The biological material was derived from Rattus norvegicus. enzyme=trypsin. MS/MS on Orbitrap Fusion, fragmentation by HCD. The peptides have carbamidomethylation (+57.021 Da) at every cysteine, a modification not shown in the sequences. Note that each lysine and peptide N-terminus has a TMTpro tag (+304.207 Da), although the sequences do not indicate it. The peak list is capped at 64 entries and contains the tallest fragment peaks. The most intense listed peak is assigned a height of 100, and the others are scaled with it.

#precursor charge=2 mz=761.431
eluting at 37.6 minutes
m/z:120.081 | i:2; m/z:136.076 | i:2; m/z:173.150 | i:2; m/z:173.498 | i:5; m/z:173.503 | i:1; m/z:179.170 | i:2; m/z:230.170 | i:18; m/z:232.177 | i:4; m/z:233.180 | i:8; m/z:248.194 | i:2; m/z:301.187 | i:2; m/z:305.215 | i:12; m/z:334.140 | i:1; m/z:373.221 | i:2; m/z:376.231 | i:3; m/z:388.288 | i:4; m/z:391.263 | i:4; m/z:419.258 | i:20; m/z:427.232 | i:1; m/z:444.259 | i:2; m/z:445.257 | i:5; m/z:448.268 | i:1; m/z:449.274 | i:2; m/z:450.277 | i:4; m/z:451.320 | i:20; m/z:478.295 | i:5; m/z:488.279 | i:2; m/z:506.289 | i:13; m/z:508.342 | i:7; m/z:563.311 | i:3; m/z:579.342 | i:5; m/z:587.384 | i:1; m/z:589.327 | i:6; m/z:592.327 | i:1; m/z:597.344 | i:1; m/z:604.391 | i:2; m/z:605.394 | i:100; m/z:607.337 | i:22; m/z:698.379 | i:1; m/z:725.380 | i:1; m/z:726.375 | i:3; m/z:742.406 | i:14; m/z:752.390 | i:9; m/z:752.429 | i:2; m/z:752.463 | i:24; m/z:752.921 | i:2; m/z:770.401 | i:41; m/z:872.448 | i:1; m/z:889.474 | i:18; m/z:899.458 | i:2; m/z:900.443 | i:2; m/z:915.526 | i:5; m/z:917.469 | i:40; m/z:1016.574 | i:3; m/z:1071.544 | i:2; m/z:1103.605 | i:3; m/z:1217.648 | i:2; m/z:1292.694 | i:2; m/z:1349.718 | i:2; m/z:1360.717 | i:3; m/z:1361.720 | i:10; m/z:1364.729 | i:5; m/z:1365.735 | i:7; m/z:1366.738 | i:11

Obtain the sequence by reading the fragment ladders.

The 2+ precursor ion, m/z 761.431, has neutral mass 1520.847 Da.

y series, reading in from the C-terminus, initial value water plus a proton (19.018):
y1 451.320: +432.302 = K(+304.21)
y2 508.342: +57.022 = G
y3 605.394: +97.052 = P
y4 752.463: +147.069 = F
y5 915.526: +163.063 = Y
y6 1016.574: +101.048 = T
y7 1103.605: +87.031 = S
Intact peptide (MH+) less the final y ion: 418.25 = N with the terminal +304.21

The b-ion series, read from the N-terminus, with a start of 1.007 (one proton):
b1 419.258: +418.251 = N with the terminal +304.21
b2 506.289: +87.031 = S
b3 607.337: +101.048 = T
b4 770.401: +163.064 = Y
b5 917.469: +147.068 = F
b7 1071.544: +154.075 = a gap that could be G + P
Going from the last b ion to the whole peptide (MH+ minus water): 432.30 = K(+304.21)

Peptide matched to the spectrum: NSTYFPGK, computed mass 1520.848 Da.

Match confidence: 0.99
Marked peaks:
| m/z | ion |
|---|---|
| 451.32 | y1 |
| 508.34 | y2 |
| 605.39 | y3 |
| 752.46 | y4 |
| 915.53 | y5 |
| 1016.57 | y6 |
| 1103.61 | y7 |
| 419.26 | b1 |
| 506.29 | b2 |
| 607.34 | b3 |
| 770.40 | b4 |
| 917.47 | b5 |
| 1071.54 | b7 |
| 587.38 | y3-H2O |
| 488.28 | b2-H2O |
| 589.33 | b3-H2O |
| 752.39 | b4-H2O |
| 899.46 | b5-H2O |
| 900.44 | b5-NH3 |
| 391.26 | a1 |
| 478.30 | a2 |
| 579.34 | a3 |
| 742.41 | a4 |
| 889.47 | a5 |
| 752.43 | parent-H2O++ |
| 752.92 | parent-NH3++ |
| 120.08 | immonium F |
| 136.08 | immonium Y |
| 305.22 | whole tag |